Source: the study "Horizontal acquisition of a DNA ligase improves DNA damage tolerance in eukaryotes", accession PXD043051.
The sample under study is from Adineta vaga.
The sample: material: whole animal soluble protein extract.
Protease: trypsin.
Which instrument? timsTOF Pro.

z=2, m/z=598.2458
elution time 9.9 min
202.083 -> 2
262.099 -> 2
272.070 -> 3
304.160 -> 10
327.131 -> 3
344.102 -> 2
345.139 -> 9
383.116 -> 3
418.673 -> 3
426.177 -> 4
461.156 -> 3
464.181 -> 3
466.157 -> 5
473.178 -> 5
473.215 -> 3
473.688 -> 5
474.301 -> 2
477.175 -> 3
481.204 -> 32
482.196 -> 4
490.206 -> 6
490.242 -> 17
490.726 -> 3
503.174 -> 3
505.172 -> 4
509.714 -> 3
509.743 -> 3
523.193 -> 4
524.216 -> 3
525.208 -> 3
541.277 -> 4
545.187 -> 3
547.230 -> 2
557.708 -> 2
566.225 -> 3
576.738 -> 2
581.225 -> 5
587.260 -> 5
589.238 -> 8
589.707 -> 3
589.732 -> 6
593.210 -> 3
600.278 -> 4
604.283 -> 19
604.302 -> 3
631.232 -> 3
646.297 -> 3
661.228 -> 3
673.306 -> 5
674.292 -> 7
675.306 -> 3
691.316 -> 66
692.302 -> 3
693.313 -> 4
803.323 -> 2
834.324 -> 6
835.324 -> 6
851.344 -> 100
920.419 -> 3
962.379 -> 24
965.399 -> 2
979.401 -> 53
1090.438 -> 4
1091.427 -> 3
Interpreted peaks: 304.160: y2 +ER; 490.242: y3 +W; 604.283: y4 +N; 691.316: y5 +S; 851.344: y6 +C[Carbamidomethyl]; 426.177: y6++; 979.401: y7 +Q; 490.206: y7++; 345.139: b3 +SEQ; 505.172: b4 +C[Carbamidomethyl]; 473.215: y3-NH3; 587.260: y4-NH3; 673.306: y5-H2O; 674.292: y5-NH3; 834.324: y6-NH3; 962.379: y7-NH3; 481.204: y7-H2O++; 1090.438: y8-H2O; 1091.427: y8-NH3; 327.131: b3-H2O; 477.175: a4; 589.238: precursor-H2O++; 589.732: precursor-NH3++; 202.083: int(SN)
Match: SEQC[Carbamidomethyl]SNWER
Assignment confidence: secure, 99%
Calculated monoisotopic mass: 1194.4724 Da
Error: +3.9 ppm
Matched intensity: 76%
Bond coverage: 6 of 8
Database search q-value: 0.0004
Order not fixed by the main ion series: S1-E2, E8-R9